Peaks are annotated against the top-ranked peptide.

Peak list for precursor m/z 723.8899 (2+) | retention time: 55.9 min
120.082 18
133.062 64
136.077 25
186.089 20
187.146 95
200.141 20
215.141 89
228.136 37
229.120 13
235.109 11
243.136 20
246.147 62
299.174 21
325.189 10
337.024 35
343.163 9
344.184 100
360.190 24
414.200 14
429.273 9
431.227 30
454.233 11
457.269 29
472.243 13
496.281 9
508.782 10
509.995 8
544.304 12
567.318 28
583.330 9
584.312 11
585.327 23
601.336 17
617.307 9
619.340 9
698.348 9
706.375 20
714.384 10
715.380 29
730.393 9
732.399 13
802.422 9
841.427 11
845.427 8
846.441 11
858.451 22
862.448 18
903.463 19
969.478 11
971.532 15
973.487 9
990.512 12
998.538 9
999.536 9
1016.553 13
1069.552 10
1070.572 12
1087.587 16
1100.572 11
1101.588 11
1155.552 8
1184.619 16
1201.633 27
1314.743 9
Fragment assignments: 133.062: y1+; 246.147: y2+; 360.190: y3+; 431.227: y4+; 601.336: y6+; 715.380: y7+; 862.448: y8+; 990.512: y10+; 215.141: b2+; 344.184: b3+; 457.269: b4+; 585.327: b6+; 732.399: b7+; 846.441: b8+; 903.463: b9+; 1016.553: b10+; 1087.587: b11+; 1201.633: b12+; 228.136: y2-H2O+; 229.120: y2-NH3+; 343.163: y3-NH3+; 414.200: y4-NH3+; 584.312: y6-NH3+; 698.348: y7-NH3+; 845.427: y8-NH3+; 973.487: y10-NH3+; 496.281: b5-H2O+; 567.318: b6-H2O+; 714.384: b7-H2O+; 998.538: b10-H2O+; 187.146: a2+; 429.273: a4+; 186.089: internal AN; 243.136: internal IE; 299.174: internal LAN; 120.082: Imm-F; 999.536: b10-H2O+ isotope
Interpretation: TIEIGAFNGLANLN (prob. 0.99)
Mods: none; Chemical formula: C64H103N17O21; Calculated monoisotopic mass: 1445.7514 Da; Mass error: +9.5 ppm; Cleavages seen: 11 of 13; Source protein: Leucine-rich repeat-containing protein 4C (LRRC4C, Q9HCJ2); Location: 114-127; Protein's organism: Homo sapiens; Order taken from the database: T1-I2, G5-A6

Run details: Sample origin: Homo sapiens. Spectra were acquired by HCD fragmentation.